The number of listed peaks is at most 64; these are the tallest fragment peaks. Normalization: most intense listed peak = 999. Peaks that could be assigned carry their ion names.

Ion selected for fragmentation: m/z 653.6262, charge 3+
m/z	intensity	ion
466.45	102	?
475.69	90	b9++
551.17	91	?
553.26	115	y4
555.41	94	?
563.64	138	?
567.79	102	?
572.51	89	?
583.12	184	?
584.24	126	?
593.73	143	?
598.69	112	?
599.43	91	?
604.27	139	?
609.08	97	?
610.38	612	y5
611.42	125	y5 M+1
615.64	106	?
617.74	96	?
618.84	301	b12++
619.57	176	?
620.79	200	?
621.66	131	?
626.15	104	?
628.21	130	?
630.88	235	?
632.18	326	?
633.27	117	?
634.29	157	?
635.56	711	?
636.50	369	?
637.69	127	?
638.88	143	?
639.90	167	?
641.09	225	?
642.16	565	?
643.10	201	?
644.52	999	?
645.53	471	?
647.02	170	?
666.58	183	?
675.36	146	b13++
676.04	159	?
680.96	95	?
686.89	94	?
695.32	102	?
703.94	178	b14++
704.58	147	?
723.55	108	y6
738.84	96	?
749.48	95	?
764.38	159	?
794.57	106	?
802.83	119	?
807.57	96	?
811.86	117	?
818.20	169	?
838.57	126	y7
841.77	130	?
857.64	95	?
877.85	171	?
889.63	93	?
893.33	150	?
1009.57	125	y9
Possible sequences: {"HDPTQADGQGNDLGSQYR": "tentative, 45%", "HDPTQADGQGNDIGSQYR": "tentative, 45%"}
Precursor neutral mass: 1957.857 Da

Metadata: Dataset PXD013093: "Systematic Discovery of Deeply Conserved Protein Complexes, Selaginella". In terms of species, the sample is from Selaginella moellendorffii. Sample details: run type: fraction series; material: green tissue; extract: native protein extract, size exclusion chromatography; fraction: SEC fraction 23. The enzyme used for digestion was trypsin. For these measurements the instrument was Orbitrap Fusion Lumos. Expect fragment mass errors of up to 0.5 m/z.